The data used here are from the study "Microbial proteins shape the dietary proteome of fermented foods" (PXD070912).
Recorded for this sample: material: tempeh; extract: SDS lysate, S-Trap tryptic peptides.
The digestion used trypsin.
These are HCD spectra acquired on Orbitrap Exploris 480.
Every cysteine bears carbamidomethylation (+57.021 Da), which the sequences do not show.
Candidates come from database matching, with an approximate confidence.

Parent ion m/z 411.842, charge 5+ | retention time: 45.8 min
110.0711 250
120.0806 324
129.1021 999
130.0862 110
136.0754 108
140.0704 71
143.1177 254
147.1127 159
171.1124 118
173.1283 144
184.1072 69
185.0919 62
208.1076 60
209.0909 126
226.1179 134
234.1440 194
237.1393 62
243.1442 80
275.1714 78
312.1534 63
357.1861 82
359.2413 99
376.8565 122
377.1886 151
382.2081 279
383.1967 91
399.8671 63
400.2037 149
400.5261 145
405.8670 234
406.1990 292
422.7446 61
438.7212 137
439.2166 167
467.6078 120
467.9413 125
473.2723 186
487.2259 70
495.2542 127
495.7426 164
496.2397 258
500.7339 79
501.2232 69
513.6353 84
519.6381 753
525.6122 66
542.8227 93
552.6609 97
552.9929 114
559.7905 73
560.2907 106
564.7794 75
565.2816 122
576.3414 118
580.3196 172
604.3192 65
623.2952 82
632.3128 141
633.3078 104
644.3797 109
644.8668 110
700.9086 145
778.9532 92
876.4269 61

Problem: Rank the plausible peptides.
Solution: {"QTVAVGVIKSVEKKDPTGAK": "99%"}

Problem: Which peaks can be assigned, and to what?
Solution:
  129.1021 y1-H2O
  130.0862 y1-NH3
  147.1127 y1
  237.1393 y5 2+
  275.1714 y3
  312.1534 b3-NH3
  382.2081 b4-H2O
  383.1967 b4-NH3
  422.7446 y8 2+
  467.6078 y13 3+
  467.9413 y13 3+ 13C
  473.2723 y5
  519.6381 y15 3+
  552.6609 y16 3+
  552.9929 y16 3+ 13C
  576.3414 y17 3+
  580.3196 y11 2+
  700.9086 y13 2+
  778.9532 y15 2+